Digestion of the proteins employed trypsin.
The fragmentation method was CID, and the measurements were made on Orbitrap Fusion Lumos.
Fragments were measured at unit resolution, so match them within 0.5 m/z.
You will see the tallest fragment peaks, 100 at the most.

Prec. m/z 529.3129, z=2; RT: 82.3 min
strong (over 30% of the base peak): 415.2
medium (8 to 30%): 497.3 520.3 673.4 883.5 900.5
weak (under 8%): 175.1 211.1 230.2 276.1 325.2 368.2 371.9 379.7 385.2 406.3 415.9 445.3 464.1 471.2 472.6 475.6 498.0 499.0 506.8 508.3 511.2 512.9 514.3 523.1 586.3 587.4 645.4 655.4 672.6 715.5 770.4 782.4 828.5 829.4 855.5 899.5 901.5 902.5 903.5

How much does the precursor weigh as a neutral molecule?
By the relation M = (m/z − 1.00728) × 2, M is 1056.611 Da.

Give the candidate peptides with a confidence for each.
(+42.01)-ADSK(+229.16)PLR, probability 0.99

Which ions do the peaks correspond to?
y_1 at 175.1 | y_3-NH3 at 368.2 | y_4^2+ at 371.9 | y_3 at 385.2 | y_5^2+ at 415.2 | precursor-H2O^2+ at 520.3 | b_4-H2O at 655.4 | b_4 at 673.4 | b_6 at 883.5

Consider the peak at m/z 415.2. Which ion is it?
At m/z 415.2 the ion is y_5^2+, which denotes the last 5 residues (SKPLR), charge 2+.

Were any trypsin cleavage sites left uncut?
The peptide contains none.

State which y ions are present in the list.
y1, y3, y4 and y5.